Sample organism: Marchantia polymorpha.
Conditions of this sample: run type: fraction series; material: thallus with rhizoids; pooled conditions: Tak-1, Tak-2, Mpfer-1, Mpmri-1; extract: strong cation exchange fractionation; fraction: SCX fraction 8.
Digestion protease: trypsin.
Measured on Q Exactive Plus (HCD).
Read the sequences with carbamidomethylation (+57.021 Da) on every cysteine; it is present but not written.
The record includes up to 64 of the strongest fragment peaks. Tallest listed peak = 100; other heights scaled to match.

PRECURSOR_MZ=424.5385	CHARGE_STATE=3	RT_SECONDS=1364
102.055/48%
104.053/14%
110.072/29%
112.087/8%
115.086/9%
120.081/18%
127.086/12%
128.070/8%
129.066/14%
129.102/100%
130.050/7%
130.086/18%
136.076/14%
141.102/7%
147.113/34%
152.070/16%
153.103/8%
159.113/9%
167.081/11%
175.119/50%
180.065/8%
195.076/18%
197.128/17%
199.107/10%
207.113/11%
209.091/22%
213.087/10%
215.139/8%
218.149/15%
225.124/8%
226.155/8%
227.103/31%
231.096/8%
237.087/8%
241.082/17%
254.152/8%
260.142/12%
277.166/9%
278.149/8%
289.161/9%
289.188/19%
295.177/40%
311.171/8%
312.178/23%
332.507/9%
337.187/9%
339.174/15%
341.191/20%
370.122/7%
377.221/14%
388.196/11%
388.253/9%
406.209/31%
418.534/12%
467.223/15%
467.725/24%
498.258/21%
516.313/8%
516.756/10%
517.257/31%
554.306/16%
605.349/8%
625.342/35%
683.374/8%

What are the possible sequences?
EEEMKAELHR
Match confidence: 99%

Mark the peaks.
y1 +R = 175.12 | y2 +H = 312.18 | y4 +EL = 554.31 | y5 +A = 625.34 | y6^2 +K = 377.22 | y8-H2O^2 = 498.26 | b2-H2O = 241.08 | b3-H2O = 370.12 | a1 = 102.06 | a2 = 231.10 | prec-H2O^3 = 418.53 | imm(M) = 104.05 | imm(H) = 110.07 | imm(R-NH3) = 112.09

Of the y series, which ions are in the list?
y1, y2, y4, y5 and y6.

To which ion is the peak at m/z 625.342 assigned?
Ion y5 is the peak at m/z 625.342: the last 5 residues (AELHR), charge 1+.